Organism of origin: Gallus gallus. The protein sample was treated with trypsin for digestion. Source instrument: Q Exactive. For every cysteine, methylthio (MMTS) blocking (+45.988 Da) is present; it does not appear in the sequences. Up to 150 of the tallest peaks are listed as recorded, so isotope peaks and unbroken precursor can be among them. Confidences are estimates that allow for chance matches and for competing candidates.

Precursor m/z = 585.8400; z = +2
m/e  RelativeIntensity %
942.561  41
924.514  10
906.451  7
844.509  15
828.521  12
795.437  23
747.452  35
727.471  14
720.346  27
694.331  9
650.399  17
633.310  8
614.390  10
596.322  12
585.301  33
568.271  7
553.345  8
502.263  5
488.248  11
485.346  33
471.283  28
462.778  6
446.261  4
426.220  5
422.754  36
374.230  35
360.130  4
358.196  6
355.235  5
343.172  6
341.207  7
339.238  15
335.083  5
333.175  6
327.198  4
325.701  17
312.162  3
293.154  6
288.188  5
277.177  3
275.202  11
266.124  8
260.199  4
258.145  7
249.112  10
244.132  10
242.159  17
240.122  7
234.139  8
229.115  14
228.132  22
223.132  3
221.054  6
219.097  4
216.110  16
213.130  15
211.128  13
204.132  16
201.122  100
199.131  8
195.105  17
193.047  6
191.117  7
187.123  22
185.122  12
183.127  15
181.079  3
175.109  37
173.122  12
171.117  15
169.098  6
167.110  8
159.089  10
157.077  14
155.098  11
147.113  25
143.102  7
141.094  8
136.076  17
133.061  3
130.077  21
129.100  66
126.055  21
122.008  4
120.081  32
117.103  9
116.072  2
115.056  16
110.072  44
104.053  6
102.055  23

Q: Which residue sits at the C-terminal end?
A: Lysine, K.

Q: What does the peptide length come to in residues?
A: It has 10 residues.

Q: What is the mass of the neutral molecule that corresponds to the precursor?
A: The expression (m/z − 1.00728) × 2 evaluates to 1169.665 Da.

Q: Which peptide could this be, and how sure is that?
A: DINTLEPLKK [very high, 99%]

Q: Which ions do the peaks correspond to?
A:
201.12	a2
942.56	y8
485.35	y4
147.11	y1
102.06	immonium E
229.12	b2
727.47	y6
828.52	y7
614.39	y5
462.78	y8-H2O++
355.24	y6-H2O++

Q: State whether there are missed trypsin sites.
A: The chain stayed uncut after K9, which makes 1.

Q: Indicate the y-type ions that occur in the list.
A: y1, y4, y5, y6, y7 and y8.